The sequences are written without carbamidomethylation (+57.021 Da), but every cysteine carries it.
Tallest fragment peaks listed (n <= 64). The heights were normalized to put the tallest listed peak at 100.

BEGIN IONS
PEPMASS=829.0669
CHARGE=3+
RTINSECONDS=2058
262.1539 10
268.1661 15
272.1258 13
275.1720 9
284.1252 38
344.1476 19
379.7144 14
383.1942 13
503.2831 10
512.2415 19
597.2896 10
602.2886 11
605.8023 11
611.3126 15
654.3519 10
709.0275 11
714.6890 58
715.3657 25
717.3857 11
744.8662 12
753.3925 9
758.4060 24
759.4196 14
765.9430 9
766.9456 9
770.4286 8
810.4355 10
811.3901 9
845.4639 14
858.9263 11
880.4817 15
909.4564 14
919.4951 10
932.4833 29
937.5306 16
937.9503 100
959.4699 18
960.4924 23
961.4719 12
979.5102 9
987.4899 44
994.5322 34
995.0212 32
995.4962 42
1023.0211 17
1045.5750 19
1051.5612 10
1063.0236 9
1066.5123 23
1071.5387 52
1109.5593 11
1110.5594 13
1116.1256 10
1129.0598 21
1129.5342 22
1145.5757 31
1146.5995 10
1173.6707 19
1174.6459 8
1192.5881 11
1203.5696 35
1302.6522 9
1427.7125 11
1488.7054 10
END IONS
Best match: DIDPAVGTLDWVHAYDVDDIQK
Certainty: 99%
Elemental formula: C111H165N27O38; Calculated monoisotopic mass: 2484.1809 Da; Error: -0.8 ppm; Share of listed intensity explained: 47%; Backbone bonds with an ion: 15 of 21; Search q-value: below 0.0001; Protein: Glutamyl-tRNA reductase (hemA, Q1D8Z9); Position in protein: 279-300; Protein's organism: Myxococcus xanthus; Residues whose order the peaks leave open: D1-I2, L9-D10, Y15-D16, V17-D18, D19-I20, Q21-K22
Matched peaks: 268.17 [internal-PAV], 275.17 [y2], 284.13 [internal-DPA], 344.15 [b3], 383.19 [internal-DPAV], 503.28 [y4], 512.24 [b5], 602.29 [y10^2], 611.31 [b6], 717.39 [y6], 744.87 [y12^2], 858.93 [y14^2], 909.46 [y15^2], 937.95 [y16^2], 987.49 [y17^2], 995.50 [y8], 1023.02 [y18^2], 1063.02 [y19-NH3^2], 1066.51 [y9], 1071.54 [y19^2], 1129.06 [y20^2], 1203.57 [y10], 1302.65 [y11], 1488.71 [y12]

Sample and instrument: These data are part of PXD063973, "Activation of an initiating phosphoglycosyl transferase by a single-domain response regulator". Sampled organism(s): Myxococcus xanthus DK 1622. Sample conditions: strain: DK1622 background; material: cells. The digesting enzyme was trypsin. Instrument: Orbitrap Exploris 480 (fragmentation by HCD).